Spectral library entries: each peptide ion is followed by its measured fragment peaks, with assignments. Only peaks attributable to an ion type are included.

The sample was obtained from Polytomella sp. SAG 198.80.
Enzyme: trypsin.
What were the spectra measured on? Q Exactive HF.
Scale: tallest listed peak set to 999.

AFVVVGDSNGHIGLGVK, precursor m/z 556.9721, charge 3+
120.0806	116	immonium F
191.1171	230	a2
219.1118	295	b2
318.1805	208	b3
473.3058	256	y5
491.2746	160	y10++
577.2981	346	y12++
586.3911	140	y6
618.3230	127	y13-NH3++
626.8265	111	y13++
780.4711	163	y8
981.5358	322	y10
1153.5861	999	y12
Posterior probability: 99%

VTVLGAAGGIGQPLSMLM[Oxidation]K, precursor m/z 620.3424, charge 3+
129.1020	39	y1-H2O
201.1229	58	b2
282.1807	126	b3-H2O
294.1478	67	y2
298.1736	47	internal-PLS
407.2306	52	y3
418.2254	157	y7++
523.3201	59	b6-H2O
538.2747	48	y4
561.3090	122	y5-CH4SO
625.3059	397	y5
726.4101	150	b9
738.3833	96	y6
771.4415	844	y7-CH4SO
821.4442	89	y17-NH3++
835.4391	999	y7
956.5173	114	y9-CH4SO
1020.5219	134	y9
Posterior probability: 99%

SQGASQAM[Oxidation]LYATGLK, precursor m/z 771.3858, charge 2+
147.1128	33	y1
216.0980	196	b2
256.0929	49	b3-NH3
273.1198	204	b3
316.1614	45	a4
317.2182	71	y3
327.1310	32	b4-NH3
344.1584	57	b4
418.2668	182	y4
489.3032	288	y5
652.3673	432	y6
765.4534	352	y7
848.4833	337	y8-CH4SO
912.4825	273	y8
919.5235	752	y9-CH4SO
983.5261	577	y9
1111.5726	125	y10
1134.6161	760	y11-CH4SO
1198.6022	408	y11
1262.6775	999	y13-CH4SO
1326.6803	212	y13
Posterior probability: 99%

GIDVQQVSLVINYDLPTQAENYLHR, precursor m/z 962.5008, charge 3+
286.1389	56	b3
385.2083	18	b4
614.8082	30	y10++
671.3404	20	y11++
702.3605	28	y5
831.4062	66	y6
902.4462	93	y7
1030.5039	66	y8
1131.5424	86	y9
1210.5858	114	y10-H2O
1228.6031	999	y10
1341.6812	221	y11
1456.7201	268	y12
1619.7668	109	y13
1733.8085	261	y14
1846.8889	189	y15
Posterior probability: 99%

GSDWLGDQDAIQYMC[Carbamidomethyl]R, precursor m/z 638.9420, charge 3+
159.0915	61	immonium W
175.1190	46	y1
318.1228	49	y2-NH3
335.1496	52	y2
416.1432	41	internal-GDQD
466.1871	170	y3
531.2574	45	a5
559.2496	90	b5
629.2518	624	y4
740.2852	344	y5-NH3
757.3106	999	y5
870.3932	436	y6
941.4257	205	y7
Posterior probability: 99%